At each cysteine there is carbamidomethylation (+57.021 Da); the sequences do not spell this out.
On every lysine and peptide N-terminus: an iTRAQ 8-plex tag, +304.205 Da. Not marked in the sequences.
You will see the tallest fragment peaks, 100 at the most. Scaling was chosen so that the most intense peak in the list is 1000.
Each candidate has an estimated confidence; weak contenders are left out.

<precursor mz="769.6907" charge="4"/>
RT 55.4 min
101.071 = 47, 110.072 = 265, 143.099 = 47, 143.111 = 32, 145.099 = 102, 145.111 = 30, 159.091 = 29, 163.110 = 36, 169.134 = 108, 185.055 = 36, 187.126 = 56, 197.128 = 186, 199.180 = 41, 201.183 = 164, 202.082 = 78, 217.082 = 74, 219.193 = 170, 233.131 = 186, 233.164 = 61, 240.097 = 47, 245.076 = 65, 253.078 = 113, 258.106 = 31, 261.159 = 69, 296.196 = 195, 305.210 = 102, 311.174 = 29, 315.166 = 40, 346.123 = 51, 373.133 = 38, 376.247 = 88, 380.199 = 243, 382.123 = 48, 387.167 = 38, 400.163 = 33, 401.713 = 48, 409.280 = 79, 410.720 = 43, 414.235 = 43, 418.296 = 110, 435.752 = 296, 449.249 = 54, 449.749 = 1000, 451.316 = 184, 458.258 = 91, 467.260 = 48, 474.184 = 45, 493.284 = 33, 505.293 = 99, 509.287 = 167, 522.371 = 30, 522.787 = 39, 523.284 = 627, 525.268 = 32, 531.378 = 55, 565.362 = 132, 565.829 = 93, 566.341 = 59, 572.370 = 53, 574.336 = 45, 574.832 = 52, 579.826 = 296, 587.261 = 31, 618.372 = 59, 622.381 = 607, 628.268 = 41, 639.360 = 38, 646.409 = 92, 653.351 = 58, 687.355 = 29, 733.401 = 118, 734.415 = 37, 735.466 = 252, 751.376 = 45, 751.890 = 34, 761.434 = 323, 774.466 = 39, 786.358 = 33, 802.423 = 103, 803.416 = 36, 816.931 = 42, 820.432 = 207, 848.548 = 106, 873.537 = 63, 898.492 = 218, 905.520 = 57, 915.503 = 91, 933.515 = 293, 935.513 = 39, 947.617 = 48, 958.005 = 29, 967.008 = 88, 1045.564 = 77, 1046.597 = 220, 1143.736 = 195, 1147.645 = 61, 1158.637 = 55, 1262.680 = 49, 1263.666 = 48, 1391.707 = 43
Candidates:
1) AELDSLLTDEQLSNVPVVILGNK, 0.99
Formula: C122[13C]14H231N33[15N]2O44; Precursor mass error: +0.4 ppm; Protein match: small monomeric GTPase (C7M84_005747, A0A3R7QRM9); Position in protein: 122-144; Protein's organism: Penaeus vannamei; Precursor neutral mass: 3074.734 Da
Marked peaks:
| m/z | ion |
|---|---|
| 101.071 | Q immonium |
| 296.196 | internal VPV |
| 305.210 | whole tag |
| 315.166 | internal LSN |
| 346.123 | internal TDE |
| 373.133 | internal DEQ |
| 376.247 | b1 |
| 409.280 | internal PVVI |
| 414.235 | internal LSNV |
| 451.316 | y1 |
| 474.184 | internal TDEQ |
| 505.293 | b2 |
| 565.362 | y2 |
| 572.370 | y8²⁺ |
| 618.372 | b3 |
| 622.381 | y3 |
| 733.401 | b4 |
| 735.466 | y4 |
| 802.423 | b5-H2O |
| 820.432 | b5 |
| 848.548 | y5 |
| 905.520 | a6 |
| 915.503 | b6-H2O |
| 933.515 | b6 |
| 947.617 | y6 |
| 1046.597 | b7 |
| 1143.736 | y8 |
| 1147.645 | b8 |
| 1262.680 | b9 |
| 1391.707 | b10 |

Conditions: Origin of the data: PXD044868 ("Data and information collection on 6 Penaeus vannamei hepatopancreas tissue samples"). Sample origin: Penaeus vannamei. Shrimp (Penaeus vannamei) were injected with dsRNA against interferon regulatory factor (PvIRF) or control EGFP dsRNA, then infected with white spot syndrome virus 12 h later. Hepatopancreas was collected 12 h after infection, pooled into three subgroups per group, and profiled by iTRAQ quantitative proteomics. The sample: material: hepatopancreas; treatment: white spot syndrome virus infection; time: 12 h post infection. Proteins were proteolysed with trypsin. Mass spectrometer used: Q Exactive HF.